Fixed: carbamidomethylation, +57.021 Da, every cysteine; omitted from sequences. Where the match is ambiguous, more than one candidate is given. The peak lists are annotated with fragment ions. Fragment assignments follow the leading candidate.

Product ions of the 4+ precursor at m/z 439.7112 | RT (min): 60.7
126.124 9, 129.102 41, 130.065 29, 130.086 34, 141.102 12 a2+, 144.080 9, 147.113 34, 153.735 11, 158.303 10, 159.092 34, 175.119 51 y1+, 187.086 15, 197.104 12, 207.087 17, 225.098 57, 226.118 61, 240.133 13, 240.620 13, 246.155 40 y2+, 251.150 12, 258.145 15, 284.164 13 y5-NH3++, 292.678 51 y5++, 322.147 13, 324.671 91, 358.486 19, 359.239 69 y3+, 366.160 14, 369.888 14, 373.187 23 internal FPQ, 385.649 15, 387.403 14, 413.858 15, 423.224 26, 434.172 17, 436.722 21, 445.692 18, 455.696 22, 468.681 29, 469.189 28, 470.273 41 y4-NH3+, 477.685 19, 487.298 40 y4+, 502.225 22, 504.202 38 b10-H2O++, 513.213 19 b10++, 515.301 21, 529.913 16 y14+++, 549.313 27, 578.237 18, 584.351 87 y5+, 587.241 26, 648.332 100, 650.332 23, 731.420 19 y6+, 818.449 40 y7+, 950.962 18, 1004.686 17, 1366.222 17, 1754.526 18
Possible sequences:
1. APSHM[+15.9949]SSSHSFPQLAR, secure, 98%
Mods: oxidation on M5 | Calculated mass: 1754.8159 Da | Precursor error: -0.1 ppm | Bond coverage: 8 of 15 | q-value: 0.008 | Source protein: Angiomotin-like protein 2 (AMOTL2, Q9Y2J4) | Protein positions: 174-189 | Observed mass: 1754.816 Da

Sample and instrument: The sample was taken from Homo sapiens. Conditions of this sample: material: cell line lysate, R-catcher-enriched proteins; treatment: R-catcher pull-down (N-terminal arginylation binder); extract: whole-protein tryptic digest, high-pH RPLC fractionated; fraction: high-pH fraction 05. The peptides come from proteins digested with trypsin. Instrument used: Q Exactive. Fragmentation used: HCD.